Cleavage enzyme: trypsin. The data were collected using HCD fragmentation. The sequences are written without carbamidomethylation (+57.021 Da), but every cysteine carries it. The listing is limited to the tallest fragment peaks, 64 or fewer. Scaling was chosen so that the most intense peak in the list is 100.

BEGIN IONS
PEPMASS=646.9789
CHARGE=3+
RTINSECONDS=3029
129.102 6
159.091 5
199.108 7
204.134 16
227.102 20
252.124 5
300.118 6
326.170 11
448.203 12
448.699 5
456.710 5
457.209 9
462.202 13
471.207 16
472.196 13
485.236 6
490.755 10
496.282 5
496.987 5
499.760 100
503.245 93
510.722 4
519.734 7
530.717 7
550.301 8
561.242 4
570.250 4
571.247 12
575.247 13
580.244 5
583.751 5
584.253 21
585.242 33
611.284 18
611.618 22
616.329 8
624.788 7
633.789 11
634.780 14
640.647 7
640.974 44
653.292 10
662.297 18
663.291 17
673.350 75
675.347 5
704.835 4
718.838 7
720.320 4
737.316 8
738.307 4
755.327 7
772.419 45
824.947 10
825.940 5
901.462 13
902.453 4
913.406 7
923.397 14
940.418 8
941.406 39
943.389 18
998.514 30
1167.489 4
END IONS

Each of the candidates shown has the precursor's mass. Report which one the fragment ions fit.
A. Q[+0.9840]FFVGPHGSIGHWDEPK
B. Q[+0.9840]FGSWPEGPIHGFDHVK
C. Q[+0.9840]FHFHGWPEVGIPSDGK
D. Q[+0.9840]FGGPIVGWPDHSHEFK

C

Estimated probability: 0.90
Assignments: y2 (204.134) | y5 (503.245) | y5++ (252.124) | y6 (616.329) | y7 (673.350) | y8 (772.419) | y9 (901.462) | y10 (998.514) | y10++ (499.760) | b4 (561.242) | b6 (755.327) | b7 (941.406) | b7++ (471.207) | b8++ (519.734) | b9 (1167.489) | b9++ (584.253) | b10++ (633.789) | b11++ (662.297) | b12++ (718.838) | y1-H2O (129.102) | y5-H2O (485.236) | y10-H2O++ (490.755) | b6-H2O (737.316) | b7-H2O (923.397) | b7-H2O++ (462.202) | b8-H2O++ (510.722) | b9-H2O++ (575.247) | b10-H2O++ (624.788) | b11-H2O++ (653.292) | a7 (913.406) | precursor-H2O+++ (640.974) | internal PE-CO (199.108) | internal PE (227.102) | internal PSD (300.118) | internal PEV (326.170) | imm. W (159.091)